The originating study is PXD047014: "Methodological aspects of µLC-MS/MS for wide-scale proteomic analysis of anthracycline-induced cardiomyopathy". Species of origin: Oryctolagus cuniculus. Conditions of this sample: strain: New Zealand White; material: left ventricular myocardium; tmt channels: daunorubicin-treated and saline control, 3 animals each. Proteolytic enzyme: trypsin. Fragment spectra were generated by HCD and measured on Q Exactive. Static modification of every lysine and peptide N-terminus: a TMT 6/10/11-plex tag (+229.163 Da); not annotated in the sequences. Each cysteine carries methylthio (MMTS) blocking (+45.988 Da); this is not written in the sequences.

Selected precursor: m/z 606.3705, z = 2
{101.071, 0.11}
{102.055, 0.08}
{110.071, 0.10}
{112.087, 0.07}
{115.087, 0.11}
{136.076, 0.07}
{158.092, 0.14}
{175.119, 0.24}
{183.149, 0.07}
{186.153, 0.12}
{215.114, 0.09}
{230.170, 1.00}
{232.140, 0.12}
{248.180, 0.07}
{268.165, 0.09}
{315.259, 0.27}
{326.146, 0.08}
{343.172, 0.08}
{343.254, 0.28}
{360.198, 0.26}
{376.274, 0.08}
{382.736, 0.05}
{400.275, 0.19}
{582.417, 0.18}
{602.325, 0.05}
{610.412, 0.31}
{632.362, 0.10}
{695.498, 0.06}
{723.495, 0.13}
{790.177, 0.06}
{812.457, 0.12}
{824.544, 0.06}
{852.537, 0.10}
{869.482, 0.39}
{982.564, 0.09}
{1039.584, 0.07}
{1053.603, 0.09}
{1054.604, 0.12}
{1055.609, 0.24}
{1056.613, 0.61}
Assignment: LGPLLEQGR
Match confidence: very high
Elemental formula: C51[13C]4H95N14[15N]O15; Calculated monoisotopic mass: 1210.7237 Da; Mass error: +2.3 ppm; Share of listed intensity explained: 67%; Cleavages seen: 7 of 8; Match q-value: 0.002; From protein: Apolipoprotein E (D5G340); Protein positions: 86-94; Measured neutral mass: 1210.726 Da; Residues whose order the peaks leave open: P3-L4
Interpreted peaks:
mz,ion
175.119,y1
232.140,y2
360.198,y3
602.325,y5
812.457,y7
869.482,y8
343.254,b1
400.275,b2
610.412,b4
723.495,b5
852.537,b6
158.092,y1-NH3
215.114,y2-NH3
343.172,y3-NH3
315.259,a1
582.417,a4
695.498,a5
824.544,a6
268.165,GPL internal
101.071,Imm-Q
102.055,Imm-E
112.087,Imm-R-NH3
230.170,tag ion